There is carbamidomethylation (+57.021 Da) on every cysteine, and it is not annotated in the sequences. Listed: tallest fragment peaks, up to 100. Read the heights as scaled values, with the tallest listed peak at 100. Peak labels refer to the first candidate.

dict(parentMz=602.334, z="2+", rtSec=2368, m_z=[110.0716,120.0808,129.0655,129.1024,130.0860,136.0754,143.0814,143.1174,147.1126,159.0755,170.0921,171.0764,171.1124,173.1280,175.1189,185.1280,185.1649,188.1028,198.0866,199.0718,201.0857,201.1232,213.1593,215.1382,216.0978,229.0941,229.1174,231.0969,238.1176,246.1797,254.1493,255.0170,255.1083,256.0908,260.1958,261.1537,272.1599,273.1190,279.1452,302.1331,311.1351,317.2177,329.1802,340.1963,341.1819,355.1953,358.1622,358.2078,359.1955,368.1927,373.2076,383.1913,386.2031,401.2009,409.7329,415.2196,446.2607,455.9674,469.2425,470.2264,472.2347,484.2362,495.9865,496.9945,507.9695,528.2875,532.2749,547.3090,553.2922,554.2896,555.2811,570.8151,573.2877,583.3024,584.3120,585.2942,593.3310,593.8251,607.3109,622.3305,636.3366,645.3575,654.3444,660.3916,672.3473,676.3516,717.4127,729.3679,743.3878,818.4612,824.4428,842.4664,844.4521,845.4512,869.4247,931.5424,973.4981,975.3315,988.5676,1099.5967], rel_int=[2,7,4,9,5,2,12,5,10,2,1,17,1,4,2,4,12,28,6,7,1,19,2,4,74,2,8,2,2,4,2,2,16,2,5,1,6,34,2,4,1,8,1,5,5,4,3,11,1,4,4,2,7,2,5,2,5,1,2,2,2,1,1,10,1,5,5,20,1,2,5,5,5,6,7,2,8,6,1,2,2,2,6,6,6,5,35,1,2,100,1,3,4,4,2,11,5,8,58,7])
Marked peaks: 129.10 [y1-H2O]; 130.09 [y1-NH3]; 143.12 [int. GI-CO]; 147.11 [y1]; 159.08 [int. TG]; 171.11 [int. GI]; 188.10 [a2]; 198.09 [b2-H2O]; 199.07 [b2-NH3]; 201.09 [int. EA]; 215.14 [int. IT]; 216.10 [b2]; 231.10 [int. TE]; 246.18 [y2]; 254.15 [int. TGI-H2O]; 255.11 [b3-H2O]; 256.09 [b3-NH3]; 272.16 [int. TGI]; 273.12 [b3]; 302.13 [int. TEA]; 317.22 [y3]; 329.18 [int. GITG]; 358.21 [a4]; 368.19 [b4-H2O]; 373.21 [int. TGIT]; 386.20 [b4]; 401.20 [int. GITE]; 409.73 [y8(2+)]; 415.22 [int. ITEA]; 446.26 [y4]; 469.24 [b5-H2O]; 470.23 [b5-NH3]; 547.31 [y5]; 593.33 [parent-H2O(2+)]; 660.39 [y6]; 717.41 [y7]; 818.46 [y8]; 931.54 [y9]; 988.57 [y10]
Potential peptides:
1. NTGITGITEAVK (confidence 99%)
Mods: none
Calculated mass: 1202.6507 Da
Bond coverage: 10 of 11
From protein: Ubiquitin-like-conjugating enzyme ATG3 (ATG3, Q9NT62)
Residues: 113-124
Measured neutral mass: 1202.653 Da
Order not fixed by the main ion series: N1-T2

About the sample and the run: The sample derives from Homo sapiens. Fragment ions were generated by HCD.